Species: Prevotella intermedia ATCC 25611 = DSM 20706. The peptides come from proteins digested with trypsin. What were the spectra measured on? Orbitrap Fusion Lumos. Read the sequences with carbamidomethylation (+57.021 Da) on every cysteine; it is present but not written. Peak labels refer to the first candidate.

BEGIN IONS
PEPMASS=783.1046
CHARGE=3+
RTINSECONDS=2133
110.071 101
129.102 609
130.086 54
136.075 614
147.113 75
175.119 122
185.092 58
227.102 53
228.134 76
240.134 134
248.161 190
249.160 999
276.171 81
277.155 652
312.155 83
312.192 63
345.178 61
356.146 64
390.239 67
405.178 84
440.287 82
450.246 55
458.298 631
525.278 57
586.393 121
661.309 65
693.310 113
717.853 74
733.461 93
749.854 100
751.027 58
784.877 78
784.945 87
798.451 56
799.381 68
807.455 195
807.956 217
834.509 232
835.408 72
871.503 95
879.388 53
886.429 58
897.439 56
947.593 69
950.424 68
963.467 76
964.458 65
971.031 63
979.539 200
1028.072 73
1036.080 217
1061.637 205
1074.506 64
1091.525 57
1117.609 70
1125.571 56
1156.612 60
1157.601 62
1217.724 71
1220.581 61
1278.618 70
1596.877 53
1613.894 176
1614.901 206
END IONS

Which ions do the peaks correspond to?
147.11 → y1 +K
248.16 → y2 +T
458.30 → y4 +PI
586.39 → y5 +K
733.46 → y6 +F
834.51 → y7 +T
947.59 → y8 +L
1061.64 → y9 +N
1217.72 → y11 +GV
1613.89 → y15
807.46 → y15++
871.50 → y16++ +K
979.54 → y18++ +SE
1036.08 → y19++ +I
1117.61 → y20++ +Y
277.16 → b2 +IY
390.24 → b3 +I
129.10 → y1-H2O
130.09 → y1-NH3
440.29 → y4-H2O
1596.88 → y15-NH3
798.45 → y15-H2O++
971.03 → y18-NH3++
249.16 → a2
228.13 → int. NL
276.17 → int. FK
312.19 → int. PIT
345.18 → int. SEK
136.08 → Imm-Y
807.96 → y15++ 13C
1614.90 → y15 13C

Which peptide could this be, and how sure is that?
IYISEKPGNQGVNLTFKPITK [0.99]

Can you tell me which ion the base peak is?
m/z 249.160 is identified as a2, representing the first 2 residues (IY), charge 1+, minus CO.

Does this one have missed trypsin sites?
No missed sites.